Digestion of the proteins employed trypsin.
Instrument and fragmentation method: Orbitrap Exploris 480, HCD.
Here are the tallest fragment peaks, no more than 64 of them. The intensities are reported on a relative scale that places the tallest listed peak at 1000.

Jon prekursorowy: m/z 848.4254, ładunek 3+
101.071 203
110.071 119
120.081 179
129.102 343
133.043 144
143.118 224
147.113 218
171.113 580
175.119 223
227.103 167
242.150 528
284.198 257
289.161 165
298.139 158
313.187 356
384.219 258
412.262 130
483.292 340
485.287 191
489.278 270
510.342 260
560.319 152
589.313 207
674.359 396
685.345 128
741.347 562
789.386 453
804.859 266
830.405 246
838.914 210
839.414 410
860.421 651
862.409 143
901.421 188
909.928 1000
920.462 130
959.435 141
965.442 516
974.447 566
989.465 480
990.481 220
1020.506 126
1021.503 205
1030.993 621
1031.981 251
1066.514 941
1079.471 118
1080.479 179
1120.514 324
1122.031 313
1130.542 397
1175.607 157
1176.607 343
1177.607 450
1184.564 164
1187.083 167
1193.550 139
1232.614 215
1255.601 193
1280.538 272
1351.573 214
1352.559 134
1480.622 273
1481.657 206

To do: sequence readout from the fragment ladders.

The precursor at m/z 848.4254 with charge 3+ has a neutral mass of 2542.254 Da.

Here is the y series, read from the C-terminus and starting from water plus a proton (19.018):
y1 175.119: +156.101 = R
y2 289.161: +114.042 = N
y4 489.278: +200.117 = a gap consistent with L/I + S, or T + V
y5 560.319: +71.041 = A
y6 674.359: +114.040 = N
y7 789.386: +115.027 = D
y8 860.421: +71.035 = A
y9 989.465: +129.044 = E
y10 1120.514: +131.049 = M
y11 1280.538: +160.024 = C(+57.02)
y12 1351.573: +71.035 = A
y13 1480.622: +129.049 = E
The whole peptide (MH+) lies 1062.64 above the last y ion, matching residues not identified by this step

b-ion series, N-terminus onward, starting at 1.007 (a proton):
b2 171.113: +170.106 = a gap consistent with A + V, or G + L/I
b3 284.198: +113.085 = L/I
b4 412.262: +128.064 = Q
b5 483.292: +71.030 = A

b 483.292 plus y 1480.622 differs from the neutral mass plus two protons by 580.35 = residues not identified by this step

Together the steps give [gap 170.106]LQA[gap 580.35]EAC[+57.0215]MEADNA[gap 200.117]NR, with each open stretch written as its mass. Each L may be isoleucine.

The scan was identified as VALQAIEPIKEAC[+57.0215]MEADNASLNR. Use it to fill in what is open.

170.106: VA, 170.106 by calculation
580.35: IEPIK, 580.358 by calculation
200.117: SL, 200.116 by calculation
The whole peptide comes to 2542.252 Da, against 2542.254 measured.

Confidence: near certain
Labelled peaks: [(909.928, "y16^2"), (1066.514, "y19^2"), (860.421, "y8"), (1030.993, "y18^2"), (171.113, "b2"), (974.447, "y17^2"), (242.150, "LQ internal"), (965.442, "y17-H2O^2"), (989.465, "y9"), (789.386, "y7"), (1130.542, "y20^2"), (674.359, "y6"), (313.187, "ALQ internal"), (483.292, "b5"), (1120.514, "y10"), (1122.031, "y20-NH3^2"), (1480.622, "y13"), (1280.538, "y11"), (489.278, "y4"), (804.859, "y14^2"), (284.198, "b3"), (143.118, "a2"), (175.119, "y1"), (1351.573, "y12"), (101.071, "Q immonium"), (901.421, "y16-NH3^2"), (1187.083, "y21^2"), (227.103, "EP internal"), (289.161, "y2"), (560.319, "y5"), (133.043, "C(cam) immonium"), (412.262, "b4")]